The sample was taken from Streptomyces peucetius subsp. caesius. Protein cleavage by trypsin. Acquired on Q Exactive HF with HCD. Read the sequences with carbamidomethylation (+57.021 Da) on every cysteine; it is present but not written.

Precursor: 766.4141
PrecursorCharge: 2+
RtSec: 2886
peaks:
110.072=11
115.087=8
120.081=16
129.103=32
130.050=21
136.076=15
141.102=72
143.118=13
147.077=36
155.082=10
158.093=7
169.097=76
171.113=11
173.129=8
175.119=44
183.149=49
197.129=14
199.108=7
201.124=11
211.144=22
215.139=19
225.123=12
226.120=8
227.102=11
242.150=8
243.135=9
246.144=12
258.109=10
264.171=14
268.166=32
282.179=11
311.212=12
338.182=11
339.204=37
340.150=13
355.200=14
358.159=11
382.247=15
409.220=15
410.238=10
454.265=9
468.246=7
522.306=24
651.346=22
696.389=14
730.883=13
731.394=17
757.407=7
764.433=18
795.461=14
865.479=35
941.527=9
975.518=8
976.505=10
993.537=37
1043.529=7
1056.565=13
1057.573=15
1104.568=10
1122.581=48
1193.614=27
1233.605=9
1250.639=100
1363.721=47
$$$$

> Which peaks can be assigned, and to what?
mz,ion
136.076,Imm-Y
141.102,a2
143.118,int. LG-CO
158.093,y1-NH3
169.097,b2
171.113,int. LG
175.119,y1
183.149,int. PL-CO
197.129,int. TL-H2O
211.144,int. PL
215.139,int. TL
225.123,int. LE-H2O
242.150,int. LGA
243.135,int. LE
258.109,int. EQ
264.171,b3-H2O
268.166,int. PLG
282.179,b3
338.182,y2
339.204,b4
382.247,a5
409.220,y3
410.238,b5
468.246,int. PLGAE
522.306,y4
651.346,y5
730.883,y13++
757.407,prec-H2O++
764.433,y6
865.479,y7
975.518,y8-H2O
976.505,y8-NH3
993.537,y8
1104.568,y9-H2O
1122.581,y9
1193.614,y10
1233.605,y11-NH3
1250.639,y11
1363.721,y12

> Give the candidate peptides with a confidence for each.
  APLGAEQTLELAYR (confidence 99%)

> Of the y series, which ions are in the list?
y1, y2, y3, y4, y5, y6, y7, y8, y9, y10, y11, y12 and y13.

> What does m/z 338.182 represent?
At m/z 338.182: y2, corresponding to the last 2 residues (YR), charge 1+.

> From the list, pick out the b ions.
b2, b3, b4 and b5.

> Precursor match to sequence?
Calculation gives m/z 766.4094, hence an error of +6.2 ppm.